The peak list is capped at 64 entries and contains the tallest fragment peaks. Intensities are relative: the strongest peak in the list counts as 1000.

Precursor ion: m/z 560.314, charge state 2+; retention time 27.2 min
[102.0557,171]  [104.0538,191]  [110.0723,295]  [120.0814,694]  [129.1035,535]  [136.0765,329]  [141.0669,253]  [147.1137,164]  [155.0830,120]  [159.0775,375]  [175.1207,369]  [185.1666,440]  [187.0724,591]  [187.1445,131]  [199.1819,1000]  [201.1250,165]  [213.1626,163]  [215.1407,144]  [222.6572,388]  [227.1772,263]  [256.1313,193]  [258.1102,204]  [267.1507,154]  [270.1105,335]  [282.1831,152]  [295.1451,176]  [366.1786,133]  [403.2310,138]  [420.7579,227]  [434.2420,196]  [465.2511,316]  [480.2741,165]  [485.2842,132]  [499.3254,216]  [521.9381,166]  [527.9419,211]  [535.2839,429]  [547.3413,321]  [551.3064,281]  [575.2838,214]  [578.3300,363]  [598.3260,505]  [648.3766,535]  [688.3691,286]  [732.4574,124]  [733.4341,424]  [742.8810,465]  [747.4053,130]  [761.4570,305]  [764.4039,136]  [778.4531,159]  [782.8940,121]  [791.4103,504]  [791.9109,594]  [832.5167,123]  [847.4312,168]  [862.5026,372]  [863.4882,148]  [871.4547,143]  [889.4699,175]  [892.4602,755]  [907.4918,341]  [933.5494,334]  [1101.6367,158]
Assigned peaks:
y1 +K	147.1137
y3 +WT	434.2420
y4 +T	535.2839
y5 +L	648.3766
y6 +L	761.4570
y7 +T	862.5026
y8 +A	933.5494
b2 +GE	187.0724
b3 +A	258.1102
y1-H2O	129.1035
a2	159.0775
parent-H2O(2+)	551.3064
imm(E)	102.0557
Suggested sequence: GEATLLTWTK (highly likely)
Measured neutral mass: 1118.613 Da
Residues the ladder does not order: G1-E2, W8-T9

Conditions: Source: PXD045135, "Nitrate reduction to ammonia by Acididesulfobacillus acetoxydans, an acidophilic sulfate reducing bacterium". Sample: Acididesulfobacillus acetoxydans. Experimental condition: strain: DSM 29876; material: cells; medium: anoxic basal medium with glycerol and yeast extract; time: mid-exponential phase; treatment: nitrate as electron acceptor (20 mM nitrate). The protease here was trypsin. The peptide ions were fragmented by HCD; the mass spectrometer was Orbitrap Exploris 480.